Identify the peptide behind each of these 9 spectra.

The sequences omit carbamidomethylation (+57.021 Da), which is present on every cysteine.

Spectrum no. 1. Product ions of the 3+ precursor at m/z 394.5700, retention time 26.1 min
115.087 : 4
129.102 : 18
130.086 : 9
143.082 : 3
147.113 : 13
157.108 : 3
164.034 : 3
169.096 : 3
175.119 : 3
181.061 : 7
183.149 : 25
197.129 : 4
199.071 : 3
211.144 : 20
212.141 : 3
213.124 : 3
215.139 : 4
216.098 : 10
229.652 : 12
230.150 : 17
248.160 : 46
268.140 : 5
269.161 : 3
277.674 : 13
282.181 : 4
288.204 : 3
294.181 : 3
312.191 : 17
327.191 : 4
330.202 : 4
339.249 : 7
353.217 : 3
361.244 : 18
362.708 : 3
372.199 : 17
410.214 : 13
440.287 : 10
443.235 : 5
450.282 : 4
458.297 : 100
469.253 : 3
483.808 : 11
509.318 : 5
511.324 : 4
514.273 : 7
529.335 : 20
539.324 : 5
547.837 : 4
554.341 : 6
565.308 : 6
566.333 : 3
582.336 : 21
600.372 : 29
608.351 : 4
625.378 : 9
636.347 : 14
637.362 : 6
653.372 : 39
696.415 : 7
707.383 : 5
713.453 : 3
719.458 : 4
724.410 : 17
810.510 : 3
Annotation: 147.113 y1; 248.160 y2; 361.244 y3; 458.297 y4; 229.652 y4^2; 529.335 y5; 600.372 y6; 713.453 y7; 810.510 y8; 483.808 y9^2; 547.837 y10^2; 216.098 b2; 372.199 b3; 469.253 b4; 582.336 b5; 653.372 b6; 327.191 b6^2; 724.410 b7; 362.708 b7^2; 129.102 y1-18; 130.086 y1-17; 230.150 y2-18; 440.287 y4-18; 511.324 y5-18; 539.324 y10-17^2; 199.071 b2-17; 565.308 b5-17; 636.347 b6-17; 707.383 b7-17; 554.341 a5; 625.378 a6; 696.415 a7; 115.087 int(AA-28); 143.082 int(AA); 169.096 int(AP); 183.149 int(PL-28); 197.129 int(LT-18); 211.144 int(PL); 215.139 int(LT); 282.181 int(PLA); 294.181 int(PLT-18); 312.191 int(PLT); 353.217 int(PLAA)
Match: SQRPLAAPLTK
Probability: 99%
Formula: C52H92N16O15; Error: -3.9 ppm; Bond coverage: 10 of 10; Protein: IQ domain-containing protein N (IQCN, Q9H0B3); Residues: 679-689; Protein's organism: Homo sapiens

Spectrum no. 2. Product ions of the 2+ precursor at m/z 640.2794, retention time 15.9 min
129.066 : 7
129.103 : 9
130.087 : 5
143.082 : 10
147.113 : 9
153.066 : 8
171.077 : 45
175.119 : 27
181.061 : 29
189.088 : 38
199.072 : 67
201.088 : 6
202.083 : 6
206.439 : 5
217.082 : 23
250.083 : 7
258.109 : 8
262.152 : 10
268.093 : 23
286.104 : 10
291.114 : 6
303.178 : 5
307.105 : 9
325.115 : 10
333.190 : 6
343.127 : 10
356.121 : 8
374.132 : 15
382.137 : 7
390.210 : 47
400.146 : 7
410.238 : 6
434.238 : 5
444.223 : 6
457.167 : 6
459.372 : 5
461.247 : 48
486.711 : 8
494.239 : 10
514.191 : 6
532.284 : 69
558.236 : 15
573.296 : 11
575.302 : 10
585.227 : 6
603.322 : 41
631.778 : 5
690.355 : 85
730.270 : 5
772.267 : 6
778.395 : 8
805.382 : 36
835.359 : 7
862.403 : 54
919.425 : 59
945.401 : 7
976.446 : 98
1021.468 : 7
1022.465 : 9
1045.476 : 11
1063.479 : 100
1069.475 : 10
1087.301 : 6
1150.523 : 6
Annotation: 175.119 y1; 262.152 y2; 333.190 y3; 390.210 y4; 461.247 y5; 532.284 y6; 603.322 y7; 690.355 y8; 805.382 y9; 862.403 y10; 919.425 y11; 976.446 y12; 1063.479 y13; 217.082 b2; 444.223 y5-17; 1045.476 y13-18; 199.072 b2-18; 286.104 b3-18; 343.127 b4-18; 400.146 b5-18; 457.167 b6-18; 730.270 b9-18; 189.088 a2; 129.066 int(AG); 143.082 int(AA); 202.083 int(SGG)
Match: (+42.01)-SSSGGGDSAAAGASR
Probability: 99%
Formula: C47H78N18O24; Error: +0.5 ppm; Bond coverage: 13 of 14; Protein: Glycine dehydrogenase (decarboxylating), mitochondrial (GLDC, P23378); Residues: 37-51; Protein's organism: Homo sapiens

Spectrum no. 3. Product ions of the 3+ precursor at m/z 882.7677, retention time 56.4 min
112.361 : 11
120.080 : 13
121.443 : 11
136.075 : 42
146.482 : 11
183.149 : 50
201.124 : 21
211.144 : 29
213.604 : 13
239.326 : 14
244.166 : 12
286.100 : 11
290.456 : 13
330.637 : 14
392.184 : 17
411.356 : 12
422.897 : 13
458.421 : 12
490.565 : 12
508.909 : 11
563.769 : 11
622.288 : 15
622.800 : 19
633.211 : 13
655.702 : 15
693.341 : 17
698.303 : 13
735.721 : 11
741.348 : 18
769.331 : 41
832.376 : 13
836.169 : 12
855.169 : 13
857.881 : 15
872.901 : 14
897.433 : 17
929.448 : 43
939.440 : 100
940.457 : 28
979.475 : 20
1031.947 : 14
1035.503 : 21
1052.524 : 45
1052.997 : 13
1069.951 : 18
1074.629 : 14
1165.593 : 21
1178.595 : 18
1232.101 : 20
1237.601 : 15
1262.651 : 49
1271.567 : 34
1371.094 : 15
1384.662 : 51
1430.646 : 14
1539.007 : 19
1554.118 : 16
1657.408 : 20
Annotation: 698.303 y5; 769.331 y6; 939.440 y8; 1052.524 y9; 1165.593 y10; 1262.651 y11; 979.475 b9; 1271.567 b11; 1384.662 b12; 741.348 b13^2; 1035.503 y9-17; 120.080 immonium F; 136.075 immonium Y
Match: IANDNSLNHEYLPILGLAEFRSC
Probability: 90%
Formula: C116H180N32O37S; Error: -3.6 ppm; Bond coverage: 8 of 22; Protein: Aspartate aminotransferase, cytoplasmic (GOT1, P17174); Residues: 61-83; Protein's organism: Homo sapiens

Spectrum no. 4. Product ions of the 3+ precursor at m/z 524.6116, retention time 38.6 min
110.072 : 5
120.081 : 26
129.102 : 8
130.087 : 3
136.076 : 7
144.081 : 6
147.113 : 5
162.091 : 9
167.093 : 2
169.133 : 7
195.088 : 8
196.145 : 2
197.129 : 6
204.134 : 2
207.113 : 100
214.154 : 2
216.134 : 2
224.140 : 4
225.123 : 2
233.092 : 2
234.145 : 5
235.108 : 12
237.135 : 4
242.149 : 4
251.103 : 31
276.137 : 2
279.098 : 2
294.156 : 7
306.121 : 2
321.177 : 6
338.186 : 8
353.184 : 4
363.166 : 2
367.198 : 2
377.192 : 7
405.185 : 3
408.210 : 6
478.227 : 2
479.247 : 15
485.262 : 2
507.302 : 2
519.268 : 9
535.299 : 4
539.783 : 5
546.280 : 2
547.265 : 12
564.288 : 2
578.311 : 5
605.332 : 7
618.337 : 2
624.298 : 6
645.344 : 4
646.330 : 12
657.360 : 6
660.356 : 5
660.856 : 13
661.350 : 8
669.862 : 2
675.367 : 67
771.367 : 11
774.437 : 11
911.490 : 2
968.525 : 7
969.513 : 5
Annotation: 147.113 y1; 234.145 y2; 321.177 y3; 408.210 y4; 479.247 y5; 578.311 y6; 675.367 y7; 338.186 y7^2; 774.437 y8; 911.490 y9; 968.525 y10; 605.332 y12^2; 235.108 b2; 363.166 b3; 129.102 y1-18; 130.087 y1-17; 216.134 y2-18; 657.360 y7-18; 539.783 y11-18^2; 660.356 y13-18^2; 660.856 y13-17^2; 207.113 a2; 167.093 int(GH-28); 169.133 int(VP-28); 195.088 int(GH); 197.129 int(VP); 214.154 int(QL-28); 237.135 int(HV); 242.149 int(QL); 276.137 int(FQ); 294.156 int(GHV); 110.072 immonium H; 120.081 immonium F
Match: SFQLQGHVPVASSSK
Probability: 99%
Formula: C69H110N20O22; Error: +1.7 ppm; Bond coverage: 12 of 14; Protein: Apoptosis facilitator Bcl-2-like protein 14 (BCL2L14, Q9BZR8); Residues: 187-201; Protein's organism: Homo sapiens

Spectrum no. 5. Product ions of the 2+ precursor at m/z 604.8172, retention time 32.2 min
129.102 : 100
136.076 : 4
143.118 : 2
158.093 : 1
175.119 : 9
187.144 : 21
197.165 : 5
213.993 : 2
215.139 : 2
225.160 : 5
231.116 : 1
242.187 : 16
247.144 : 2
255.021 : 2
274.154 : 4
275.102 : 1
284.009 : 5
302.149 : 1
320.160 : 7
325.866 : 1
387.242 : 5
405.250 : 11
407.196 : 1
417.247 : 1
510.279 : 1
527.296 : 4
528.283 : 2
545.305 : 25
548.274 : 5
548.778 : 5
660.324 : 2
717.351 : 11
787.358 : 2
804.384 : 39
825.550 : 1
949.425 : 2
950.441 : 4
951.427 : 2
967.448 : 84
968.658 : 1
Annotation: 175.119 y1; 417.247 y3; 545.305 y4; 660.324 y5; 717.351 y6; 804.384 y7; 967.448 y8; 548.274 y9^2; 242.187 b2; 405.250 b3; 158.093 y1-17; 527.296 y4-18; 528.283 y4-17; 787.358 y7-17; 225.160 b2-17; 387.242 b3-18; 136.076 immonium Y; 548.778 y9^2+i
Match: LKYSGDQLER
Probability: 99%
Formula: C52H85N15O18; Error: +0.1 ppm; Bond coverage: 8 of 9; Protein: Apoptosis facilitator Bcl-2-like protein 14 (BCL2L14, Q9BZR8); Residues: 216-225; Protein's organism: Homo sapiens

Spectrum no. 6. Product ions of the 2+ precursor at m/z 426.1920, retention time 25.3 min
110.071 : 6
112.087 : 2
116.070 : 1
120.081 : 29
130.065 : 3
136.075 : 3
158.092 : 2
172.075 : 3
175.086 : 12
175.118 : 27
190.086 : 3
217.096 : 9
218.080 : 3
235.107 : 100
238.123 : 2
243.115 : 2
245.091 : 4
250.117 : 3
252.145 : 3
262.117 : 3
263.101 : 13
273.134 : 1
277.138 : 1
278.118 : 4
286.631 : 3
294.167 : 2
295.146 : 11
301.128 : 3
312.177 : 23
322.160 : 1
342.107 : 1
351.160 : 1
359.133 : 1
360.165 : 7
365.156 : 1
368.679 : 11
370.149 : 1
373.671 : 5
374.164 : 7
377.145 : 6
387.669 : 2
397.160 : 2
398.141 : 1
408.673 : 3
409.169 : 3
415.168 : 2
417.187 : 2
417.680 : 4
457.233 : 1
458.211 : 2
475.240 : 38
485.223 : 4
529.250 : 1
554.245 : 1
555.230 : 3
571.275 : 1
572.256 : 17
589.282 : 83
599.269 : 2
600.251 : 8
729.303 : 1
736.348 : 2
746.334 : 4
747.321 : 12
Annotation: 175.118 y1; 312.177 y2; 475.240 y3; 589.282 y4; 295.146 y4^2; 736.348 y5; 368.679 y5^2; 263.101 b2; 377.145 b3; 158.092 y1-17; 294.167 y2-18; 458.211 y3-17; 571.275 y4-18; 572.256 y4-17; 286.631 y4-17^2; 360.165 y5-17^2; 245.091 b2-18; 359.133 b3-18; 235.107 a2; 417.187 precursor-18^2; 417.680 precursor-17^2; 262.117 int(FN); 273.134 int(YH-28); 301.128 int(YH); 110.071 immonium H; 112.087 immonium R-17; 120.081 immonium F; 136.075 immonium Y
Match: DFNYHR
Probability: 98%
Formula: C38H50N12O11; Error: -3.2 ppm; Bond coverage: 5 of 5; Protein: Carboxypeptidase M (CPM, P14384); Residues: 19-24; Protein's organism: Homo sapiens

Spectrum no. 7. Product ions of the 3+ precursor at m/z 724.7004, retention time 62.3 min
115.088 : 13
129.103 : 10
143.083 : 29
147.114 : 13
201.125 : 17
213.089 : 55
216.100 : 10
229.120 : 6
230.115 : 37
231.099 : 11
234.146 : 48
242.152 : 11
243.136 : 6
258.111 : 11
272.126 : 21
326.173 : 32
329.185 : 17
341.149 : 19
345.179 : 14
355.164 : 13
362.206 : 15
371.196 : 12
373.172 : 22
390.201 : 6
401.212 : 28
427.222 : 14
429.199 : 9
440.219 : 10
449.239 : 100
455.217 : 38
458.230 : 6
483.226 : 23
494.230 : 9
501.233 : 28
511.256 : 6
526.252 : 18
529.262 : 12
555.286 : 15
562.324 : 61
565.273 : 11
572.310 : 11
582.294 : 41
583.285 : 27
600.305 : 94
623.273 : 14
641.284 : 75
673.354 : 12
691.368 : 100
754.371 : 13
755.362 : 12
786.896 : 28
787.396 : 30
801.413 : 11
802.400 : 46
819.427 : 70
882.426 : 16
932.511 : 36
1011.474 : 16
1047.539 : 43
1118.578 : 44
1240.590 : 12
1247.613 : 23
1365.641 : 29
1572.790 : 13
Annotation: 147.114 y1; 234.146 y2; 362.206 y3; 449.239 y4; 562.324 y5; 691.368 y6; 819.427 y7; 932.511 y8; 1047.539 y9; 1118.578 y10; 1247.613 y11; 1572.790 y14; 786.896 y14^2; 143.083 b2; 272.126 b3; 373.172 b4; 501.233 b5; 600.305 b6; 129.103 y1-18; 345.179 y3-17; 673.354 y6-18; 801.413 y7-18; 802.400 y7-17; 401.212 y7-18^2; 355.164 b4-18; 483.226 b5-18; 582.294 b6-18; 115.088 a2; 572.310 a6; 201.125 int(LS); 213.089 int(PD); 216.100 int(SQ); 229.120 int(DL); 230.115 int(TQ); 231.099 int(ET); 242.152 int(LQ); 243.136 int(LE); 258.111 int(QE); 326.173 int(PDL); 329.185 int(TQV); 371.196 int(LQE); 429.199 int(DLEA); 440.219 int(QVPD); 455.217 int(PDLE); 458.230 int(ETQV); 526.252 int(PDLEA); 641.284 int(PDLEAD); 787.396 y14^2+i
Match: AAETQVPDLEADLQELSQSK
Probability: 99%
Formula: C91H150N24O37; Error: +9.2 ppm; Bond coverage: 16 of 19; Protein: X antigen family member 3 (XAGE3, Q8WTP9); Residues: 58-77; Protein's organism: Homo sapiens

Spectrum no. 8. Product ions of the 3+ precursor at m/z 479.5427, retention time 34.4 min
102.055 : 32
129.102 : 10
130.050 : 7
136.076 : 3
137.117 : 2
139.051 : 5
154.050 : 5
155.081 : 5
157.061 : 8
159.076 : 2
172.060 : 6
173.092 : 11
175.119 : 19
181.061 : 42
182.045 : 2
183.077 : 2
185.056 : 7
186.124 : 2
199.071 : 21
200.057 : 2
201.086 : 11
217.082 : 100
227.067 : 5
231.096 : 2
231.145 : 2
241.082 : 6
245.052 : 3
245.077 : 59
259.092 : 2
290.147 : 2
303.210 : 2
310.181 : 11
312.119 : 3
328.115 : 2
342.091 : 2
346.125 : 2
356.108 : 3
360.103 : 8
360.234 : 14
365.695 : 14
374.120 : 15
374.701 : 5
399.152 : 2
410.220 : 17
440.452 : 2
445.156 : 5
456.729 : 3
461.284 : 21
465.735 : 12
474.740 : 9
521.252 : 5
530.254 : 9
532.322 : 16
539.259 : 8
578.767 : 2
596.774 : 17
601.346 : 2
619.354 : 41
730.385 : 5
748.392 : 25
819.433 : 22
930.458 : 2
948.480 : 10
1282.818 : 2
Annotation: 175.119 y1; 303.210 y2; 360.234 y3; 461.284 y4; 231.145 y4^2; 532.322 y5; 619.354 y6; 310.181 y6^2; 748.392 y7; 374.701 y7^2; 819.433 y8; 410.220 y8^2; 948.480 y9; 474.740 y9^2; 539.259 y10^2; 596.774 y11^2; 245.077 b2; 360.103 b3; 601.346 y6-18; 730.385 y7-18; 365.695 y7-18^2; 930.458 y9-18; 465.735 y9-18^2; 530.254 y10-18^2; 227.067 b2-18; 342.091 b3-18; 217.082 a2; 155.081 int(AT-18); 159.076 int(SA); 173.092 int(AT); 183.077 int(EA-18); 186.124 int(GK); 201.086 int(EA); 231.096 int(EE-28); 241.082 int(EE-18); 259.092 int(EE); 356.108 int(EDE-18); 374.120 int(EDE); 445.156 int(DEEA); 102.055 immonium E
Match: DEDEEAESATGKR
Probability: 99%
Formula: C55H89N17O28; Error: -0.0 ppm; Bond coverage: 11 of 12; Protein: Prothymosin alpha (PTMA, P06454); Residues: 78-90; Protein's organism: Homo sapiens

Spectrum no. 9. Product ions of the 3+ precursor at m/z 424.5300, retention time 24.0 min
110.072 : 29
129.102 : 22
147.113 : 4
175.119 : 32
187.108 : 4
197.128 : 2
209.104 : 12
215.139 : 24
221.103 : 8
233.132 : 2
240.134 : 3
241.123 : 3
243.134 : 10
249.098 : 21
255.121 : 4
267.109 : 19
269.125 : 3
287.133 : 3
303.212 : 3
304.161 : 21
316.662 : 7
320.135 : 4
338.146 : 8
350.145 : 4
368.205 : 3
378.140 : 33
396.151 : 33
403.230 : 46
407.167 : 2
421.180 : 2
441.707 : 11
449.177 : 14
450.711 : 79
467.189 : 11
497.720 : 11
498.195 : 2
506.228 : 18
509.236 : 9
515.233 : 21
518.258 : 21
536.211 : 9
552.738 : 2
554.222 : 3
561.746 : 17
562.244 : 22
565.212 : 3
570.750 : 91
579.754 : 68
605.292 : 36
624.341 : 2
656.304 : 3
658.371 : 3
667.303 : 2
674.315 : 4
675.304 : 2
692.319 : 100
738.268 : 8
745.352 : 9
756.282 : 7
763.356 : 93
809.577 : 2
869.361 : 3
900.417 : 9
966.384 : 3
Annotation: 175.119 y1; 304.161 y2; 403.230 y3; 518.258 y4; 605.292 y5; 692.319 y6; 763.356 y7; 900.417 y8; 450.711 y8^2; 515.233 y9^2; 579.754 y10^2; 243.134 b2; 509.236 b4; 255.121 b4^2; 667.303 b6; 869.361 b8; 287.133 y2-17; 674.315 y6-18; 745.352 y7-18; 441.707 y8-18^2; 506.228 y9-18^2; 570.750 y10-18^2; 215.139 a2; 209.104 int(HA); 249.098 int(EH-18); 267.109 int(EH); 320.135 int(EHA-18); 338.146 int(EHA); 378.140 int(EEH-18); 396.151 int(EEH); 467.189 int(EEHA); 110.072 immonium H
Match: IEEHASSDVER
Probability: 90%
Formula: C51H82N16O22; Error: -8.5 ppm; Bond coverage: 10 of 10; Protein: Ras-related protein Rab-8B (RAB8B, Q92930); Residues: 106-116; Protein's organism: Homo sapiens

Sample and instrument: The specimen is from Homo sapiens. Ions fragmented via HCD.